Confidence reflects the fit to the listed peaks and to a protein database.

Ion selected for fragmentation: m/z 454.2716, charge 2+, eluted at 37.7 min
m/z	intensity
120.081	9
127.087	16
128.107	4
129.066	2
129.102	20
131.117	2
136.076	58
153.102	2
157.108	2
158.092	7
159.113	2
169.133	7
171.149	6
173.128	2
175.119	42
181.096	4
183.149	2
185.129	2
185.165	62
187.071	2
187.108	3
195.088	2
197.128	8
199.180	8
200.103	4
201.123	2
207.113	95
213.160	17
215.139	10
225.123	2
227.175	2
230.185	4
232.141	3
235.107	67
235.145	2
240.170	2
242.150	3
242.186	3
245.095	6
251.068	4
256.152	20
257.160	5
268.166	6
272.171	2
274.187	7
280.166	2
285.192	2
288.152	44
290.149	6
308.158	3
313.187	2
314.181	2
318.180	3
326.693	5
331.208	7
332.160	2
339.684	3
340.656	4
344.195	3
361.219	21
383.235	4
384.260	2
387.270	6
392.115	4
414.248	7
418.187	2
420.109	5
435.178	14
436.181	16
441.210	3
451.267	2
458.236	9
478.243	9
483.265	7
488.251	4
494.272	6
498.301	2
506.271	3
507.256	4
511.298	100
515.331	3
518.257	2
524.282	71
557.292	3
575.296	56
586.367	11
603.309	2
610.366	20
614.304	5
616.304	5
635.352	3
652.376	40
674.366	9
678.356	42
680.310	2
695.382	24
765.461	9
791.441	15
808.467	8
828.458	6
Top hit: VLK(carb)YSVR
Match confidence: medium
Other possibilities: (carb)-VLKYSVR - very low
The fragments leave the site open.
Source protein: Glutamate decarboxylase (PTSG_06384, F2UCR6) | Taxon: Salpingoeca rosetta | Neutral mass: 906.529 Da
Ion assignments under the best match:
175.119	y1
274.187	y2
361.219	y3
524.282	y4
695.382	y5
808.467	y6
213.160	b2
384.260	b3
157.108	y1-H2O
158.092	y1-NH3
257.160	y2-NH3
344.195	y3-NH3
506.271	y4-H2O
507.256	y4-NH3
678.356	y5-NH3
339.684	y5-NH3²⁺
791.441	y6-NH3
185.165	a2
136.076	imm(Y)

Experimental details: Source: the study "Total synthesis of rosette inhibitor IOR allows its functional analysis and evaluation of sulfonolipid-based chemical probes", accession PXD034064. The enzyme used for digestion was trypsin.